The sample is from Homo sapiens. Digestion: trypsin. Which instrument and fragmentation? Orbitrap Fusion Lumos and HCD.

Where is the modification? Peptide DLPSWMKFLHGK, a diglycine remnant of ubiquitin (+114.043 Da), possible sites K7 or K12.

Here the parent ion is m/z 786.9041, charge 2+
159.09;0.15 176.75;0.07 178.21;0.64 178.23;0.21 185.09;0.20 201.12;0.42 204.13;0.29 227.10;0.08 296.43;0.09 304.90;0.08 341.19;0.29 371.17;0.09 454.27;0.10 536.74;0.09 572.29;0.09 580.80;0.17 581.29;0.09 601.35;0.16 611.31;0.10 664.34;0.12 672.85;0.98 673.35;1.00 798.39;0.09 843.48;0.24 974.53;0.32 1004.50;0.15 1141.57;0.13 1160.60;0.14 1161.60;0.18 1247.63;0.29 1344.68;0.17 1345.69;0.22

The modification is located at K7, i.e. DLPSWMK(gg)FLHGK. A fit to y2 at 204.13, y3 at 341.19 and y5 at 601.35 is obtained with K7 and not with K12.

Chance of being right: 99%
Fragment ions: 673.35 y10^2+ iso1, 672.85 y10^2+, 201.12 a2, 974.53 y7, 341.19 y3, 204.13 y2, 1247.63 y9, 843.48 y6, 1345.69 y10 iso1, 185.09 internal-PS, 1161.60 y8 iso1, 1344.68 y10, 580.80 y8^2+, 601.35 y5, 159.09 immonium W, 1160.60 y8, 454.27 y4, 572.29 y8-17^2+, 371.17 internal-PSW